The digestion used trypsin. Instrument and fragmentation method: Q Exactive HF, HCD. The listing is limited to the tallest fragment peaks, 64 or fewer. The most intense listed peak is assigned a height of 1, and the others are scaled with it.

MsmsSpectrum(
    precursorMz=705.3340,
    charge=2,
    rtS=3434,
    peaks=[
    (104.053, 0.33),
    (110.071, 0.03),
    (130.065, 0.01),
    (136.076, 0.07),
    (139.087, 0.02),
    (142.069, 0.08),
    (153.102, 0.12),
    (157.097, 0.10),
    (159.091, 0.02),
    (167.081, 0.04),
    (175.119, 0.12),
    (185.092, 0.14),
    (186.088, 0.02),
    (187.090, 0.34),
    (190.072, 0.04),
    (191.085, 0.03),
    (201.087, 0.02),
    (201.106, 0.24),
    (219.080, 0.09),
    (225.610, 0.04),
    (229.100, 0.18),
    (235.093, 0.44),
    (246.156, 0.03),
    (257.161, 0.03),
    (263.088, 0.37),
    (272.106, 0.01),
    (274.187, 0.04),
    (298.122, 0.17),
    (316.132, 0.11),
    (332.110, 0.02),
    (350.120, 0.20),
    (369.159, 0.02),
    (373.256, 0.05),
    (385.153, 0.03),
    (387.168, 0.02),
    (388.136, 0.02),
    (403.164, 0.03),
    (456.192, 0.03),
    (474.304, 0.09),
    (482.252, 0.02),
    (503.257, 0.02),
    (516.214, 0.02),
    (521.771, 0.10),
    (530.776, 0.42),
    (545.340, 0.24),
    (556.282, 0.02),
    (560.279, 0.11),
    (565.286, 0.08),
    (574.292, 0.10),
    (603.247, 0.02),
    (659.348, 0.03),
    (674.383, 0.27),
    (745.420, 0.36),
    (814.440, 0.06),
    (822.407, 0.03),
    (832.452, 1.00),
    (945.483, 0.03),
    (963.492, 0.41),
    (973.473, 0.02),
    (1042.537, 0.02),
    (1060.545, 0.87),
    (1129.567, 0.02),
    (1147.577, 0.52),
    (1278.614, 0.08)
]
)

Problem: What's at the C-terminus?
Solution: That is arginine (R).

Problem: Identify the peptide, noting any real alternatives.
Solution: MMSPMSAEATVVR, probability 99%

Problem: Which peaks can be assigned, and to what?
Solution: 104.053 -> Imm-M | 157.097 -> int(SP-28) | 167.081 -> int(SP-18) | 175.119 -> y1 | 185.092 -> int(SP) | 191.085 -> int(MS-28) | 201.087 -> int(AE) | 201.106 -> int(PM-28) | 219.080 -> int(MS) | 229.100 -> int(PM) | 235.093 -> a2 | 257.161 -> y2-17 | 263.088 -> b2 | 274.187 -> y2 | 298.122 -> int(MSP-18) | 316.132 -> int(MSP) | 332.110 -> b3-18 | 350.120 -> b3 | 373.256 -> y3 | 387.168 -> int(PMSA) | 403.164 -> int(SPMS) | 474.304 -> y4 | 482.252 -> y9^2+ | 516.214 -> int(PMSAE) | 521.771 -> y10-18^2+ | 530.776 -> y10^2+ | 545.340 -> y5 | 565.286 -> y11-18^2+ | 574.292 -> y11^2+ | 674.383 -> y6 | 745.420 -> y7 | 814.440 -> y8-18 | 832.452 -> y8 | 945.483 -> y9-18 | 963.492 -> y9 | 1042.537 -> y10-18 | 1060.545 -> y10 | 1129.567 -> y11-18 | 1147.577 -> y11 | 1278.614 -> y12

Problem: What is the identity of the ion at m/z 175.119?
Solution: m/z 175.119: y1, the last residue (R), charge 1+.